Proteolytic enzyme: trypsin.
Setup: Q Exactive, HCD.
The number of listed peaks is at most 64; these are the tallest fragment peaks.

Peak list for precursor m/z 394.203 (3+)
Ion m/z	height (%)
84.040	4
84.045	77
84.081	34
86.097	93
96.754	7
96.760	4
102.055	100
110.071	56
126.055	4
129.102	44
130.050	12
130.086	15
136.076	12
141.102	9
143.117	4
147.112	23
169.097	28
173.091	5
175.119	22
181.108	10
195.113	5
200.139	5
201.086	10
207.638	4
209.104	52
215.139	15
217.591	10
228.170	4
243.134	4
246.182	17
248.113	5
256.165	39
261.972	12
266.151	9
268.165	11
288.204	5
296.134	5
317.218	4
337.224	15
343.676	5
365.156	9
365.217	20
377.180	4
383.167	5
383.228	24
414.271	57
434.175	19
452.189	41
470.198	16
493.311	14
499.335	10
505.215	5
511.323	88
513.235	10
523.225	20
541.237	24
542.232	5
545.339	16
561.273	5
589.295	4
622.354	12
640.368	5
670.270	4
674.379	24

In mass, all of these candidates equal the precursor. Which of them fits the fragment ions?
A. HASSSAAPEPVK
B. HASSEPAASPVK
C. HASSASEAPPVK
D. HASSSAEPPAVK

Answer: D
The counts of b and y ions that match are 8 for A, 5 for B, 10 for C and 13 for D.

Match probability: 99%
Assignments:
imm E 102.055
y5 511.323
imm E-H2O 84.045
y4 414.271
imm H 110.071
b2 209.104
y1-H2O 129.102
b5-H2O 452.189
y5²⁺ 256.165
imm K-NH3 84.081
internal PA 169.097
b6 541.237
y1 147.112
b6-H2O 523.225
internal PPAV 365.217
y2 246.182
b5 470.198
y1-NH3 130.086
y6-H2O 622.354
internal PAV 268.165
internal AE 201.086
a2 181.108
internal PPA 266.151
b4-H2O 365.156
internal PA-CO 141.102
internal AE-CO 173.091
b3 296.134
b4 383.167
internal PP 195.113
y6 640.368
y2-H2O 228.170
y4²⁺ 207.638
y3 317.218